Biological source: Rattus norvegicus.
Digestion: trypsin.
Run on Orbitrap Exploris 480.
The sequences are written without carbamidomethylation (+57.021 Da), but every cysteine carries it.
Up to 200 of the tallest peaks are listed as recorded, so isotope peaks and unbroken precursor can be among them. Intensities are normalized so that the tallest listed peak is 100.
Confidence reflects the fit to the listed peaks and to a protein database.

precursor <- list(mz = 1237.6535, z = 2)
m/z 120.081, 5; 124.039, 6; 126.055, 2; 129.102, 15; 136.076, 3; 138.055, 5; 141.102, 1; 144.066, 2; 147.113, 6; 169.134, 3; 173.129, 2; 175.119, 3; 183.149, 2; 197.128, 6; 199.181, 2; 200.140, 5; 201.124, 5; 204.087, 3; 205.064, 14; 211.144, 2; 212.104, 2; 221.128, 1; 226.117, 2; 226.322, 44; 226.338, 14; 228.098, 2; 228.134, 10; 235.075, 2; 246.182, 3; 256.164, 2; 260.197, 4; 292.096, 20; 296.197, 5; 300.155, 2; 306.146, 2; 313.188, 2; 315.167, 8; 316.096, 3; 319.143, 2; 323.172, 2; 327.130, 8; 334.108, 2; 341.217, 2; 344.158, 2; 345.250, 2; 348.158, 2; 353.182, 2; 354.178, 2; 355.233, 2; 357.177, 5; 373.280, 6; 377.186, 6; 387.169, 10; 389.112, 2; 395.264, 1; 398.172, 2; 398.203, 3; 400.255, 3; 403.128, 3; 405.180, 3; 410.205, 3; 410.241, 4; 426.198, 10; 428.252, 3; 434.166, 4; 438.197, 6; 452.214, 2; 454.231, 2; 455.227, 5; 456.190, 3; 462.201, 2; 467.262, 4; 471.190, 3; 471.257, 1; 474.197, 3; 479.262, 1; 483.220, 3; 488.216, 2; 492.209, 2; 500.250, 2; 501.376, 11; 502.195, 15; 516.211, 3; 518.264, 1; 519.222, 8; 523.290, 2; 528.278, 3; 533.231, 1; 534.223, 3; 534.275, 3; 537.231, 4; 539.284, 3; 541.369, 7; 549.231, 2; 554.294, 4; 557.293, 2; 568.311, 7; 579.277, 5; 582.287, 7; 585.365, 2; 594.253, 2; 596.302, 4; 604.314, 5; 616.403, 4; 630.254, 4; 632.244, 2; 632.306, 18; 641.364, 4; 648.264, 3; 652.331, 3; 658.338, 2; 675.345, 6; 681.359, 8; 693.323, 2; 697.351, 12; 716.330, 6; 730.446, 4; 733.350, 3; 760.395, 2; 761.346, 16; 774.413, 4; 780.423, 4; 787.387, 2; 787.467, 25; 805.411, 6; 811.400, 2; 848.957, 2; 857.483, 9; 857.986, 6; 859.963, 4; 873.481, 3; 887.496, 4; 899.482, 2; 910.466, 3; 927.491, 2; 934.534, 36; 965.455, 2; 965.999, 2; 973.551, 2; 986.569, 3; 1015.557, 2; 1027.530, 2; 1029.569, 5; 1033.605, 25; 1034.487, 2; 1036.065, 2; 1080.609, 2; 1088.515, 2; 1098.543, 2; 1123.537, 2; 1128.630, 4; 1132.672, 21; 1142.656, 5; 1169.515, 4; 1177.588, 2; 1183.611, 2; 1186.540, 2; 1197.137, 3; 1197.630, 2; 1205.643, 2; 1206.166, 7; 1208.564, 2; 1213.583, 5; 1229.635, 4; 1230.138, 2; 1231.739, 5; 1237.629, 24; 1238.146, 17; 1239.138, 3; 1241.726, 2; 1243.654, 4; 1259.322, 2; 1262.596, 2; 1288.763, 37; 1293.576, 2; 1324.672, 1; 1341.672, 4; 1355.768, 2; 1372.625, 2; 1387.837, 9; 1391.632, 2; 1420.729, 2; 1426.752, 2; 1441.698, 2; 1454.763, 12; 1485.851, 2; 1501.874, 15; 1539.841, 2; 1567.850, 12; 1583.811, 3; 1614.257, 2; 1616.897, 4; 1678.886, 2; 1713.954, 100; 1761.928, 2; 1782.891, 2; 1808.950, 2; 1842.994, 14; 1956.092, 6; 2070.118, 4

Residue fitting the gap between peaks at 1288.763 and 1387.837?
Peak-to-peak difference 99.074; matches valine (V), residue mass 99.068.

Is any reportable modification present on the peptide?
Yes, the following: oxidation on M2.

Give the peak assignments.
147.11: y1, 260.20: y2, 373.28: y3, 501.38: y4, 616.40: y5, 730.45: y6, 787.47: y7, 934.53: y8, 1033.61: y9, 1132.67: y10, 1231.74: y11, 1288.76: y12, 1387.84: y13, 1501.87: y14, 1616.90: y15, 1713.95: y16, 857.48: y16(2+), 1842.99: y17, 1956.09: y18, 2070.12: y19, 205.06: b2, 292.10: b3, 405.18: b4, 519.22: b5, 632.31: b6, 761.35: b7, 1186.54: b11, 1441.70: b14, 129.10: y1-H2O, 228.10: b3-CH4SO, 387.17: b4-H2O, 455.23: b5-CH4SO, 502.20: b5-NH3, 568.31: b6-CH4SO, 697.35: b7-CH4SO, 1169.52: b11-NH3, 377.19: a4, 604.31: a6, 733.35: a7, 173.13: SL-CO internal, 200.14: LN-CO internal, 201.12: SL internal, 228.13: LN internal, 235.08: M(ox)S internal, 256.16: VGV internal, 315.17: SLN internal, 319.14: FGN internal, 327.13: PDN internal, 341.22: LNL internal, 348.16: M(ox)SL internal, 355.23: VGVV internal, 357.18: NLE internal, 426.20: PDNV internal, 428.25: SLNL internal, 434.17: FGND internal, 454.23: NLEP internal, 462.20: M(ox)SLN internal, 471.26: NDKL internal, 483.22: PDNVG internal, 582.29: PDNVGV internal, 120.08: imm(F), 857.99: y16(2+) isotope

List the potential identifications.
GM(ox)SLNLEPDNVGVVVFGNDKLIK
Probability correct: 99%

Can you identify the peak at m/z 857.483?
The signal at m/z 857.483 corresponds to y16(2+), namely the last 16 residues (PDNVGVVVFGNDKLIK), charge 2+.

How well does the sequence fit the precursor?
With a calculated m/z of 1237.6516, the error comes to +1.5 ppm.

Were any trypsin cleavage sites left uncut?
Number missed: 1, directly after K20.

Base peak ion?
That peak, m/z 1713.954, is y16: the last 16 residues (PDNVGVVVFGNDKLIK), charge 1+.